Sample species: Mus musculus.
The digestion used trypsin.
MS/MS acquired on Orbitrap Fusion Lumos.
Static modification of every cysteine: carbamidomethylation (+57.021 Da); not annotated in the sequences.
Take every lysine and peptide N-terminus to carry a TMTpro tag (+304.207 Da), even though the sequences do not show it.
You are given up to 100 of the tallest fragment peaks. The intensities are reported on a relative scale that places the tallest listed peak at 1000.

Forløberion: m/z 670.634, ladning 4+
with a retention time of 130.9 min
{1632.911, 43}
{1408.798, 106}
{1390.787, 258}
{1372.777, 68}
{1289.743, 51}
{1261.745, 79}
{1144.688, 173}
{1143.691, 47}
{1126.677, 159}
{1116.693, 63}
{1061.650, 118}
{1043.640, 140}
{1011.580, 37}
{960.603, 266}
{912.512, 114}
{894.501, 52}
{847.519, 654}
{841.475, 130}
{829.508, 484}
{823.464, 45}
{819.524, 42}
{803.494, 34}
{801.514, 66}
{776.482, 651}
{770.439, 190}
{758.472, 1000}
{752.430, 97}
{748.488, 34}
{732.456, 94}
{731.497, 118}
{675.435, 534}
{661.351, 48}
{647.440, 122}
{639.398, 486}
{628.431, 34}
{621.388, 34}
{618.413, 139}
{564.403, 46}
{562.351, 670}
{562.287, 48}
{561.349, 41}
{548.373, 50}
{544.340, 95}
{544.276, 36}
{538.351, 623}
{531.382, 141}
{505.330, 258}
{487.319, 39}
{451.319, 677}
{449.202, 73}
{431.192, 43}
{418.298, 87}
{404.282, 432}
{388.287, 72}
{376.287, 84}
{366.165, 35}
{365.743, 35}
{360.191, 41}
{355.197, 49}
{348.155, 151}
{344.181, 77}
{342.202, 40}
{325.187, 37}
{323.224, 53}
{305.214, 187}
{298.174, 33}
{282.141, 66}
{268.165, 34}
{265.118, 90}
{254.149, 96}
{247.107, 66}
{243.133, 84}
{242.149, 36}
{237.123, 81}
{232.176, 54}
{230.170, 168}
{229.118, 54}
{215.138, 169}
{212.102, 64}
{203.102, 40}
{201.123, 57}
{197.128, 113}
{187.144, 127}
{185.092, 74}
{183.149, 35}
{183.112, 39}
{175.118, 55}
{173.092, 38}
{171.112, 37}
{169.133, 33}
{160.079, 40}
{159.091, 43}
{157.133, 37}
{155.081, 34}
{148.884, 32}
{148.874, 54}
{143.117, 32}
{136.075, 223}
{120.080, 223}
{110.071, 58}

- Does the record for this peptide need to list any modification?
  No, none to report.

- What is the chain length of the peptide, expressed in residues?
  Its length is 20 residues.

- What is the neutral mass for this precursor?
  Computed: 2678.507 Da. Method: (m/z − 1.00728) × 4.

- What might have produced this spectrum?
  VTGLTALTTYTIEVAAMTSK (very strong, 99%)

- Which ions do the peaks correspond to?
  b5-H2O 758.472
y1 451.319
b3 562.351
b6 847.519
b5 776.482
y2 538.351
b4 675.435
y3 639.398
b6-H2O 829.508
b1 404.282
b7 960.603
b2 505.330
immonium Y 136.075
y4 770.439
intact tag 305.214
b9-H2O 1144.688
internal-LT 215.138
internal-TTY-H2O 348.155
b8-H2O 1043.640
y5 841.475
internal-LT-CO 187.144
a4 647.440
b8 1061.650
y6 912.512
internal-LT-H2O 197.128
b11-H2O 1408.798
y4-H2O 752.430
b3-H2O 544.340
internal-TY 265.118
internal-IE 243.133
a1 376.287
internal-TY-CO 237.123
internal-TIE 344.181
internal-TT-H2O 185.092
internal-TY-H2O 247.107
internal-EV-CO 201.123
internal-EV 229.118
y6-H2O 894.501
y5-H2O 823.464
a6 819.524
internal-TT 203.102
internal-IEV 342.202
b2-H2O 487.319
internal-TA 173.092
y7 1011.580
internal-GL 171.112
internal-VAA 242.149
internal-TTY 366.165
y3-H2O 621.388
a5 748.488
internal-TA-H2O 155.081
internal-GL-CO 143.117

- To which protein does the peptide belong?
  Protein sidekick-2 (Sdk2, Q6V4S5), residues 959 to 978.

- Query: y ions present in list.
  y1, y2, y3, y4, y5, y6 and y7.

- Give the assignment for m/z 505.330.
  Peak m/z 505.330 -> b2: the first 2 residues (VT), charge 1+.